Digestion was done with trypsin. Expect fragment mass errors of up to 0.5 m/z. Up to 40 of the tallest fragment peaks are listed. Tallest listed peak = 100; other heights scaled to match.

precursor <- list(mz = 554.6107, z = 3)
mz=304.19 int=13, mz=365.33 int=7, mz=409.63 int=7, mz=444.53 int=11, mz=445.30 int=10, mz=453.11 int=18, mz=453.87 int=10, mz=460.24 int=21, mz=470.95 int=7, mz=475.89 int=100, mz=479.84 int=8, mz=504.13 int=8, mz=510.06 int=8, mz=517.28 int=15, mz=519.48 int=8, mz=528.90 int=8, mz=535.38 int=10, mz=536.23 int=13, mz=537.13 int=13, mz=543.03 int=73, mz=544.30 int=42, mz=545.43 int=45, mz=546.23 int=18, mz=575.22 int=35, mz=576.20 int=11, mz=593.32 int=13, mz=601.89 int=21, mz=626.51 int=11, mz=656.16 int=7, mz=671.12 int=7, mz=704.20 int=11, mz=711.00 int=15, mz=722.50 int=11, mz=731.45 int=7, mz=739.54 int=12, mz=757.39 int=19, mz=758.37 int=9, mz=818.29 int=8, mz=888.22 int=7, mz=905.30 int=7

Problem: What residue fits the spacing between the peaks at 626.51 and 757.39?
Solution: The separation is 130.88, consistent with methionine (M) at residue mass 131.04.

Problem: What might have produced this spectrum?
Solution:
1. ALKLEAMSNEDGVER [0.99]

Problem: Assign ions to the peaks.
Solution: y_2 (304.19); y_4 (460.24); y_5 (575.22); y_6 (704.20); y_7 (818.29); y_7++ (409.63); y_8 (905.30); y_8++ (453.11); y_13++ (739.54); b_6 (626.51); b_7 (757.39); b_9++ (479.84); b_10++ (544.30); b_11++ (601.89); y_10-H2O++ (545.43); b_9-H2O++ (470.95); b_10-H2O++ (535.38); y_5 isotope (576.20); b_7 isotope (758.37)

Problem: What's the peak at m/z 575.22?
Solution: The peak at m/z 575.22 is assigned to y_5, which represents the last 5 residues (DGVER), charge 1+.